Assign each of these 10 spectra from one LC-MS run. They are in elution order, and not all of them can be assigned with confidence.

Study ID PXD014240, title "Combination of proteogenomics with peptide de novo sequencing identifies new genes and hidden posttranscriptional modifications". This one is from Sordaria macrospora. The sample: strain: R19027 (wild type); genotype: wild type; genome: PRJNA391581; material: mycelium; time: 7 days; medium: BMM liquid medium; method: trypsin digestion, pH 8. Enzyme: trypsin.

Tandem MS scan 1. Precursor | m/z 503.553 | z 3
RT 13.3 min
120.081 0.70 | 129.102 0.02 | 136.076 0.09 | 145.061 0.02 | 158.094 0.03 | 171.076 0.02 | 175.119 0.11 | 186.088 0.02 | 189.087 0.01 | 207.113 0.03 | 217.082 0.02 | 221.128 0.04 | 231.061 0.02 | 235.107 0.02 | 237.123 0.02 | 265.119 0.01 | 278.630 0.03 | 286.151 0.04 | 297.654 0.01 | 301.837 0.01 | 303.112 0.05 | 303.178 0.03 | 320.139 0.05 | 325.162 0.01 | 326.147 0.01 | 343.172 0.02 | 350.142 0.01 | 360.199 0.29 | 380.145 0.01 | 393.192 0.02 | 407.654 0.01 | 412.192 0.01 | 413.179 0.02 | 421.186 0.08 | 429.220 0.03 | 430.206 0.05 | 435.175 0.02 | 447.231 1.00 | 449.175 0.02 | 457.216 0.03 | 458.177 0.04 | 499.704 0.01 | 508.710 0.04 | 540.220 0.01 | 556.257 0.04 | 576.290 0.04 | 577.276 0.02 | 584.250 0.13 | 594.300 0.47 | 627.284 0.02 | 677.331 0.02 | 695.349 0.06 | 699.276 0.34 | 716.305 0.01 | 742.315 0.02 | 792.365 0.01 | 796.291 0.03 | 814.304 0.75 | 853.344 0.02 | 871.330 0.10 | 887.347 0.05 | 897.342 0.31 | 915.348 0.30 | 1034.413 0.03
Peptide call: M(diox)RTYDDTFSGQR, 0.80
Fragment matches:
120.081,imm. F
136.076,imm. Y
145.061,SG internal
158.094,y1-NH3
175.119,y1
186.088,GQ internal
189.087,DT-CO internal
207.113,FS-CO internal
217.082,DT internal
231.061,DD internal
235.107,FS internal
237.123,TY-CO internal
265.119,TY internal
286.151,y2-NH3
297.654,y5++
303.112,b2-NH3
303.178,y2
320.139,b2
343.172,y3-NH3
350.142,b5++
360.199,y3
380.145,TYD internal
393.192,a3
407.654,b6++
421.186,b3
429.220,y4-H2O
430.206,y4-NH3
447.231,y4
449.175,b7-H2O++
458.177,b7++
556.257,a4
576.290,y5-H2O
577.276,y5-NH3
584.250,b4
594.300,y5
677.331,y6-H2O
695.349,y6
699.276,b5
792.365,y7-H2O
796.291,b6-H2O
814.304,b6
897.342,b7-H2O
915.348,b7

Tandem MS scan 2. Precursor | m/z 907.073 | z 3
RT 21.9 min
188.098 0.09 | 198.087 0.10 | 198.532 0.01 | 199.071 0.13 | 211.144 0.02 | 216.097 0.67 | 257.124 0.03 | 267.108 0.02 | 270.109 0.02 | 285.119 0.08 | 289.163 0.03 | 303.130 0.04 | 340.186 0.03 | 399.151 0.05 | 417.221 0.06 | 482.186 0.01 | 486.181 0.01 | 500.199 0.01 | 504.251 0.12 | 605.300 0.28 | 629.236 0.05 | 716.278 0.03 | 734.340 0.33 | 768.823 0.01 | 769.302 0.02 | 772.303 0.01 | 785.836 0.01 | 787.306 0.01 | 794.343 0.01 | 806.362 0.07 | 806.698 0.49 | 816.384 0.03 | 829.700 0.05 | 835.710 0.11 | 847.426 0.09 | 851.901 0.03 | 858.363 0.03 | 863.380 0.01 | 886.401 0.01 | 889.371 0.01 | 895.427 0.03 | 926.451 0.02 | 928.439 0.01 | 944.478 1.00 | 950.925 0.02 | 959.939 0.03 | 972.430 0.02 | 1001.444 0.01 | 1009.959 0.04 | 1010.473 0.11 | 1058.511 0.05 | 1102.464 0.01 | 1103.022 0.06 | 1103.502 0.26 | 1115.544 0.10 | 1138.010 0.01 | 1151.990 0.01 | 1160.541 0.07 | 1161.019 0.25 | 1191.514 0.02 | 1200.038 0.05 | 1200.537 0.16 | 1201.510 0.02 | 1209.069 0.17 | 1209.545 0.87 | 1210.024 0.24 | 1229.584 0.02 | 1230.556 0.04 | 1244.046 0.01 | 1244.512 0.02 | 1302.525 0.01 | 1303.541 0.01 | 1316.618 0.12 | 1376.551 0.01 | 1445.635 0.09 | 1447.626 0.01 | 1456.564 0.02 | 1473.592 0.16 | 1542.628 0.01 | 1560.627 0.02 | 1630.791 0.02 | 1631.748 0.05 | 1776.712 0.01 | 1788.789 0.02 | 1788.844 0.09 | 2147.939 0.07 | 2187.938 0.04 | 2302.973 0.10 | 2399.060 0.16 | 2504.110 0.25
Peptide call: unidentified

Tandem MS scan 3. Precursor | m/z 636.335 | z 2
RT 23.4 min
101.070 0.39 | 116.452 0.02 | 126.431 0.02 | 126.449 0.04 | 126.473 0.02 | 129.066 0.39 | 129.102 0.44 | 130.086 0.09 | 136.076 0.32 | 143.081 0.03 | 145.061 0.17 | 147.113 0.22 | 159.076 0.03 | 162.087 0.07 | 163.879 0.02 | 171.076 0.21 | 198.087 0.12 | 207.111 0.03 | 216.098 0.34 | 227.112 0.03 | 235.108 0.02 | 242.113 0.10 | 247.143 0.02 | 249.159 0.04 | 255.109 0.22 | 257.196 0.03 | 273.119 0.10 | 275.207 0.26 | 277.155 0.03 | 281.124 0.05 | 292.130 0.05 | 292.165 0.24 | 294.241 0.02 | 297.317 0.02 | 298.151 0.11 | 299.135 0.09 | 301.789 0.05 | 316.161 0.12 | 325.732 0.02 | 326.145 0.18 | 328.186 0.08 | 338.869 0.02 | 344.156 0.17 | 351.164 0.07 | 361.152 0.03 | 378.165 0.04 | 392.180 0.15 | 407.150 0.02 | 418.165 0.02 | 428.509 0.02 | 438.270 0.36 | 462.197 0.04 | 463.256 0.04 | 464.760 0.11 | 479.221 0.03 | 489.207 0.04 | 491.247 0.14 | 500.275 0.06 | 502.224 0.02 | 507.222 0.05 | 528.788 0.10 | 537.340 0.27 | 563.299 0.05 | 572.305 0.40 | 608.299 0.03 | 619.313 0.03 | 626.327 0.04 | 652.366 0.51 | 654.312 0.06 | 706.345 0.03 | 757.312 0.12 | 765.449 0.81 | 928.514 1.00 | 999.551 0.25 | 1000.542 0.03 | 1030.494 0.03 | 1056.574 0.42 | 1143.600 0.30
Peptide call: GASGAYLDVYKK, 0.99
Fragment matches:
101.070,a2
129.066,b2
129.102,y1-H2O
130.086,y1-NH3
136.076,imm. Y
145.061,SG internal
147.113,y1
159.076,AS internal
198.087,b3-H2O
207.111,AY-CO internal
216.098,b3
235.108,AY internal
249.159,YL-CO internal
255.109,b4-H2O
257.196,y2-H2O
273.119,b4
275.207,y2
277.155,YL internal
292.130,GAY internal
292.165,YK internal
316.161,a5
326.145,b5-H2O
328.186,LDV internal
344.156,b5
378.165,DVY internal
392.180,YLD internal
438.270,y3
464.760,y7++
479.221,a6
489.207,b6-H2O
491.247,YLDV internal
500.275,y8++
507.222,b6
528.788,y9++
537.340,y4
563.299,y10-H2O++
572.305,y10++
652.366,y5
765.449,y6
928.514,y7
999.551,y8
1056.574,y9
1143.600,y10

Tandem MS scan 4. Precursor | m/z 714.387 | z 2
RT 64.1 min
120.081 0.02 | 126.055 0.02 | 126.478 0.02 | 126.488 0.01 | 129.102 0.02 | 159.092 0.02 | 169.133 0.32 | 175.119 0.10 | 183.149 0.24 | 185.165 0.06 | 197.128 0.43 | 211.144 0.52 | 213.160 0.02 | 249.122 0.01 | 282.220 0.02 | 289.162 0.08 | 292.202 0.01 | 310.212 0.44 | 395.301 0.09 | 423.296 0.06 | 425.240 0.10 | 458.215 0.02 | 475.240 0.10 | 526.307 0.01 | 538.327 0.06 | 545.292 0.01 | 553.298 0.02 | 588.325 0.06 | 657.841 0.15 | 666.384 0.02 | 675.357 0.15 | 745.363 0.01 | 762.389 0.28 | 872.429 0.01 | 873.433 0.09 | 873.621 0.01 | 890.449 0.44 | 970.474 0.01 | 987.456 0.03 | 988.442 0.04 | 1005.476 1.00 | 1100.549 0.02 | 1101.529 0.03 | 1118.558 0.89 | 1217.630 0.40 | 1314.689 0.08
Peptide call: LPVIDQSSLWNR, 0.99
Fragment matches:
159.092,imm. W
169.133,PV-CO internal
175.119,y1
183.149,a2
185.165,VI-CO internal
197.128,PV internal
211.144,b2
213.160,VI internal
282.220,a3
289.162,y2
292.202,b3-H2O
310.212,b3
395.301,a4
423.296,b4
425.240,PVID internal
458.215,y3-NH3
475.240,y3
538.327,b5
553.298,PVIDQ internal
588.325,y4
657.841,y11++
666.384,b6
675.357,y5
745.363,y6-NH3
762.389,y6
872.429,y7-H2O
890.449,y7
987.456,y8-H2O
988.442,y8-NH3
1005.476,y8
1100.549,y9-H2O
1101.529,y9-NH3
1118.558,y9
1217.630,y10
1314.689,y11

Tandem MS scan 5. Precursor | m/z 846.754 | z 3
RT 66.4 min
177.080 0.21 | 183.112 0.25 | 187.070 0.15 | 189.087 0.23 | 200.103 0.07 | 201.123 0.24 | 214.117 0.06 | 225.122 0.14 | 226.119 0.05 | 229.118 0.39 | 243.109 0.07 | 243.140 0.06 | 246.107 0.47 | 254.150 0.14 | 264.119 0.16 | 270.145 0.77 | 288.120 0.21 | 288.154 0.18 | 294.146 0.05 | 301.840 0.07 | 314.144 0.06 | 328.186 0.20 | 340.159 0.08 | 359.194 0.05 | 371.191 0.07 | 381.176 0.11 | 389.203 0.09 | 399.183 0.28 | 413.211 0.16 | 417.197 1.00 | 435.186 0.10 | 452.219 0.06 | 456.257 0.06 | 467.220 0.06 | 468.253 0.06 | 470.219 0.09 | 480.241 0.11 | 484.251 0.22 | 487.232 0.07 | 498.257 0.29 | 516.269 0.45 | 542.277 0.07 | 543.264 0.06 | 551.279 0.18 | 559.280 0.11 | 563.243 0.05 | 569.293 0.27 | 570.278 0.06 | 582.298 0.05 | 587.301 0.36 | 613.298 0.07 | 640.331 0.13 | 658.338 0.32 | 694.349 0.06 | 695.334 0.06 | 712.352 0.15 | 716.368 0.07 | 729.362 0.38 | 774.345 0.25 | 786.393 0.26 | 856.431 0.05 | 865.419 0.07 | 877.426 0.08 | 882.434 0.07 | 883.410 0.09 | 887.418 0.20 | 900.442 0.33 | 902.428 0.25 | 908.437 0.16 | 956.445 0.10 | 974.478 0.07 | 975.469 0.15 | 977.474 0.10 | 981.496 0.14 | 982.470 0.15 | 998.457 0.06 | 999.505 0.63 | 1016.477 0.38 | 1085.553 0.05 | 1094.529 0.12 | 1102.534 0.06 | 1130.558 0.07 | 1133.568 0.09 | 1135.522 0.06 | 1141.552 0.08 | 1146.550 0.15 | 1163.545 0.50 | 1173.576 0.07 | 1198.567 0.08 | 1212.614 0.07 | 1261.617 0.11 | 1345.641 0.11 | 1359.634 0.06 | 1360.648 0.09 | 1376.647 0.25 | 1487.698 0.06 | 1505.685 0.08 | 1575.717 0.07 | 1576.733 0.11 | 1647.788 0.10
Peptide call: STVEVAAQNVFNKPNGAFTGEISAS, 0.90
Fragment matches:
183.112,TV-H2O internal
187.070,GE internal
189.087,b2
200.103,AQ internal
201.123,TV internal
214.117,NV internal
229.118,VE internal
243.109,QN internal
246.107,y3-H2O
264.119,y3
270.145,b3-H2O
288.120,TGE internal
288.154,b3
314.144,AQN internal
328.186,VEV internal
340.159,PNGA internal
359.194,y4-H2O
371.191,EVAA internal
389.203,a4
399.183,b4-H2O
413.211,AQNV internal
417.197,b4
435.186,FTGE internal
487.232,PNGAF internal
498.257,b5-H2O
516.269,b5
569.293,b6-H2O
587.301,b6
640.331,b7-H2O
658.338,b7
786.393,b8
883.410,b9-NH3
900.442,b9
981.496,b10-H2O
982.470,b10-NH3
999.505,b10
1261.617,y13-NH3

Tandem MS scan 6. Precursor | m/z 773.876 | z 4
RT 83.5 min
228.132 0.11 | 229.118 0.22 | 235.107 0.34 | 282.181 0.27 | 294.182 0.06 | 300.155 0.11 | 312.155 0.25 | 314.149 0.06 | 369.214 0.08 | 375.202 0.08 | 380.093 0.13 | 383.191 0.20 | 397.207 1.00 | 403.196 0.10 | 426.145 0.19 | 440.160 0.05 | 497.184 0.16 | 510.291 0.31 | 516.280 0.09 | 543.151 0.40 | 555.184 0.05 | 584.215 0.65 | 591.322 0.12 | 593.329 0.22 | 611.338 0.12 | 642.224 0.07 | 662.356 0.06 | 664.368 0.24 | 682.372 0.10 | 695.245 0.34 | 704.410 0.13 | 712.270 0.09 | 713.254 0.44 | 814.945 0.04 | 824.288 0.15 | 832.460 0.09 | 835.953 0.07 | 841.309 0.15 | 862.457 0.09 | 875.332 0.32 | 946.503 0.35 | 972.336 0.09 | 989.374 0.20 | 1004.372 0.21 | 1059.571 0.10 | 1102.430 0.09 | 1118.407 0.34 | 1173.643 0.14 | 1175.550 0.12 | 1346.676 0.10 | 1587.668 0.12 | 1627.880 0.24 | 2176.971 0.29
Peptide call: FSPALDLTAPTLAHAIQNLNYQSAC(gsh)K, 0.40
Fragment matches:
235.107,b2
282.181,PAL internal
300.155,ALD internal
314.149,b3-H2O
375.202,a4
397.207,PALD internal
403.196,b4
510.291,PALDL internal
516.280,b5
555.184,y2
591.322,PTLAHA internal
611.338,PALDLT internal
695.245,y4-H2O
713.254,y4
824.288,y5-NH3
841.309,y5
1004.372,y6
1118.407,y7
2176.971,y17

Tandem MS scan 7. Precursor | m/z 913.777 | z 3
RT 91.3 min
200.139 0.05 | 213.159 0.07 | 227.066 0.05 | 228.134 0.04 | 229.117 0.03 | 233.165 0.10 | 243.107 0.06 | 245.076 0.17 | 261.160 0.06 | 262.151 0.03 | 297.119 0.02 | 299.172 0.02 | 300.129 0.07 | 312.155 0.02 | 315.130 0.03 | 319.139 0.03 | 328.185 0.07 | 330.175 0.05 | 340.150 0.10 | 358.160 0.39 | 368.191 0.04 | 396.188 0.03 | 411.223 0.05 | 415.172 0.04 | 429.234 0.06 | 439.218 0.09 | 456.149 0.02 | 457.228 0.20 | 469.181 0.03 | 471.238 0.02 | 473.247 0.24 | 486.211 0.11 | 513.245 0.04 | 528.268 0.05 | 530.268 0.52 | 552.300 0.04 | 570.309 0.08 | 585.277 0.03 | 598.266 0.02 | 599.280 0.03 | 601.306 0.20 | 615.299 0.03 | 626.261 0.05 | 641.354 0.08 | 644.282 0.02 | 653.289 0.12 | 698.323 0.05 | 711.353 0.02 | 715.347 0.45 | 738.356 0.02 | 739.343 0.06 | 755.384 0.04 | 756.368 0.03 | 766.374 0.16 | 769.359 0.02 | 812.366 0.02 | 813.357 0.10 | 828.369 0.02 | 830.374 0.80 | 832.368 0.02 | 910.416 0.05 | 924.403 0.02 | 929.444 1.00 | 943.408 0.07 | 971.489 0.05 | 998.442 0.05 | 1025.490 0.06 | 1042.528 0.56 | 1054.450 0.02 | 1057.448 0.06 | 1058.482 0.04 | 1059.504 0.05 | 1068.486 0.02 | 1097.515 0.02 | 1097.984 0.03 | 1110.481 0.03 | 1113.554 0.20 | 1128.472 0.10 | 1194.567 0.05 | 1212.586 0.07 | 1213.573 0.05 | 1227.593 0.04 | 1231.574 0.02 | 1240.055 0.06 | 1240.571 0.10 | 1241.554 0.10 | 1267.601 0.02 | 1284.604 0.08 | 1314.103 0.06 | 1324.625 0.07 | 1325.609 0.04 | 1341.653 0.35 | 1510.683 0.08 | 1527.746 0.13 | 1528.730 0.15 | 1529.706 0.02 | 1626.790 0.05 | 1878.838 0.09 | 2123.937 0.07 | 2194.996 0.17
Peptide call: EDLVLAN(deam)NGWVWGGNALVDNAGPNSR, 0.50; else EDLVLANN(deam)GWVWGGNALVDNAGPNSR, 0.40
Fragment matches, assuming the first:
213.159,LV internal
227.066,b2-H2O
229.117,DL internal
243.107,GNA internal
245.076,b2
262.151,y2
299.172,NAL internal
300.129,GGNA internal
328.185,DLV internal
340.150,b3-H2O
358.160,b3
415.172,WGGN internal
429.234,a4
439.218,b4-H2O
457.228,b4
473.247,y4
513.245,y5-NH3
530.268,y5
552.300,b5-H2O
570.309,b5
601.306,y6
641.354,b6
698.323,y7-NH3
715.347,y7
739.343,b7-NH3
756.368,b7
812.366,y8-H2O
813.357,y8-NH3
830.374,y8
910.416,b9-NH3
929.444,y9
1025.490,y10-NH3
1042.528,y10
1113.554,y11
1194.567,b11-H2O
1212.586,b11
1227.593,y12
1267.601,y13-NH3
1324.625,y14-NH3
1341.653,y14
1626.790,y16

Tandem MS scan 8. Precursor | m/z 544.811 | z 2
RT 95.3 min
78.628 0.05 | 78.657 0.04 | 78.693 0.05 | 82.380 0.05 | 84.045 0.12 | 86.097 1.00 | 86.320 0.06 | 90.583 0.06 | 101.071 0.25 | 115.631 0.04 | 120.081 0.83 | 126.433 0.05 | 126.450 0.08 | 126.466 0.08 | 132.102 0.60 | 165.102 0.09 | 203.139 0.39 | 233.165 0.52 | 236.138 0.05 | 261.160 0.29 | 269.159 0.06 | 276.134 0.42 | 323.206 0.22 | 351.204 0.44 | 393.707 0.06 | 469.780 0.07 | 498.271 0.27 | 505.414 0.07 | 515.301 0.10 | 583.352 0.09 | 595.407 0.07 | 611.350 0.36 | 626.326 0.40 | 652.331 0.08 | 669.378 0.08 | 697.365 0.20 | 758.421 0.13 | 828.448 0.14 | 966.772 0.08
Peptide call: IFPPGVFQAL, 0.99
Fragment matches:
84.045,imm. Q-NH3
86.097,imm. L/I
101.071,imm. Q
120.081,imm. F
132.102,y1
203.139,y2
233.165,a2
261.160,b2
276.134,FQ internal
351.204,PPGV internal
498.271,PPGVF internal
611.350,b6
626.326,PPGVFQ internal
758.421,b7
828.448,y8

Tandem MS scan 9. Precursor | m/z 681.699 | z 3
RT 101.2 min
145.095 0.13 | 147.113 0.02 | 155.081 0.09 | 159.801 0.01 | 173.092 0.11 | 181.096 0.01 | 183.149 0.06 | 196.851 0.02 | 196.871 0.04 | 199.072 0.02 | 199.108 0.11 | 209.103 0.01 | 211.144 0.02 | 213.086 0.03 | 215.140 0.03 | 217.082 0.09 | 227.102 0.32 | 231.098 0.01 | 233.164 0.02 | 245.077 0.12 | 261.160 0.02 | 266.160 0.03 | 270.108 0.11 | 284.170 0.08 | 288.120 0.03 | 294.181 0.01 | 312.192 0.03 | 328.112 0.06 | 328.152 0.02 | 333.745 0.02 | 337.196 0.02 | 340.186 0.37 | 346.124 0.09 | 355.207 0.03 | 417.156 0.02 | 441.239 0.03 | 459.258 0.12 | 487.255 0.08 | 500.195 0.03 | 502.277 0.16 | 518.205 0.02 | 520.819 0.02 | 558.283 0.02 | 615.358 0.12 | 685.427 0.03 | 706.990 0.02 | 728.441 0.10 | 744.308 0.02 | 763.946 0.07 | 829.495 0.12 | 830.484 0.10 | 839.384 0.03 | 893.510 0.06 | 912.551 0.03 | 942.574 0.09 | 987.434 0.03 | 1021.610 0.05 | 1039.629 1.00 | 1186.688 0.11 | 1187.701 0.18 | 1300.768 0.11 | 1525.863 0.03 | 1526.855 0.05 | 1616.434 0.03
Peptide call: ATDETPELFPLTLLFAHK, 0.99
Fragment matches:
145.095,a2
147.113,y1
155.081,b2-H2O
173.092,b2
181.096,TP-H2O internal
183.149,PL-CO internal
199.072,TD-H2O internal
199.108,TP internal
209.103,AH internal
211.144,PL internal
213.086,ET-H2O internal
215.140,LT internal
217.082,TD internal
227.102,PE internal
231.098,ET internal
233.164,LF-CO internal
245.077,DE internal
261.160,LF internal
266.160,y2-H2O
270.108,b3-H2O
284.170,y2
288.120,b3
294.181,PLT-H2O internal
312.192,PLT internal
328.112,TDE-H2O internal
337.196,y3-H2O
340.186,PEL internal
346.124,TDE internal
355.207,y3
417.156,b4
459.258,FPLT internal
487.255,PELF internal
500.195,b5-H2O
502.277,y4
518.205,b5
615.358,y5
685.427,PLTLLF internal
728.441,y6
744.308,b7
829.495,y7
839.384,b8-H2O
942.574,y8
1021.610,y9-H2O
1039.629,y9
1186.688,y10
1525.863,y13
1526.855,y13 isotope

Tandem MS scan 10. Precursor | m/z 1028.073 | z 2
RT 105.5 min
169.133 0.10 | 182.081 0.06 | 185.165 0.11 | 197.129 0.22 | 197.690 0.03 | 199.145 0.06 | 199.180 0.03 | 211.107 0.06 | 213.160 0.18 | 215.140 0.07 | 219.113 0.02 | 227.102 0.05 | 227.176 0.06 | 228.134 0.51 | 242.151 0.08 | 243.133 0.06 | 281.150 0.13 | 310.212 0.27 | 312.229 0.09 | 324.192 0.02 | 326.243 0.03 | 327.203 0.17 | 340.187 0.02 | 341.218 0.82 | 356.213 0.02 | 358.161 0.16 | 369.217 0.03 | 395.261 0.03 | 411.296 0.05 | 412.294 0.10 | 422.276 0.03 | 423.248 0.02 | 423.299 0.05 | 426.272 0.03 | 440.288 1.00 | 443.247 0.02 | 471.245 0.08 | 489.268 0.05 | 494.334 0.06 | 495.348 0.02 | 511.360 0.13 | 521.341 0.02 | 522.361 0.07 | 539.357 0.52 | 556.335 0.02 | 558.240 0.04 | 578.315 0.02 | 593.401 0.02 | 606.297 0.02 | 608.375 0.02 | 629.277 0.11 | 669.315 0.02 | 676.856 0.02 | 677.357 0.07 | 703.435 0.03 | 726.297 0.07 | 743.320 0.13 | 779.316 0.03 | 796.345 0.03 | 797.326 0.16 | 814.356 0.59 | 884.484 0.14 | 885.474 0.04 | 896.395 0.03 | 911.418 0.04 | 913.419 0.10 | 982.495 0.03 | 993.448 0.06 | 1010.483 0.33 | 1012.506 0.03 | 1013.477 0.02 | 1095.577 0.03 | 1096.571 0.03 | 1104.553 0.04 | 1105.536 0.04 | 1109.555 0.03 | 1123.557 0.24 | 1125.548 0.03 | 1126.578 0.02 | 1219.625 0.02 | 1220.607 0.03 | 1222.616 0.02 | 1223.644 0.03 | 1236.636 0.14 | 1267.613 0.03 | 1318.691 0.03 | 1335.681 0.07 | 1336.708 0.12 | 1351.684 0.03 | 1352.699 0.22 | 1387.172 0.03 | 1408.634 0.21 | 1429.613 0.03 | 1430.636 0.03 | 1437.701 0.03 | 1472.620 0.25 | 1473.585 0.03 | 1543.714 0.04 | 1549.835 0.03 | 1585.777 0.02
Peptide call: VQLVVPETTEANAPVLLVY, 0.90
Fragment matches:
182.081,y1
211.107,b2-NH3
228.134,b2
281.150,y2
310.212,PVL internal
312.229,LVV internal
324.192,b3-NH3
326.243,VLL internal
341.218,b3
412.294,a4
422.276,b4-H2O
423.299,PVLL internal
440.288,b4
511.360,a5
521.341,b5-H2O
522.361,PVLLV internal
539.357,b5
558.240,PETTE internal
629.277,PETTEA internal
703.435,y6
1096.571,b10
1335.681,b13-NH3
1352.699,b13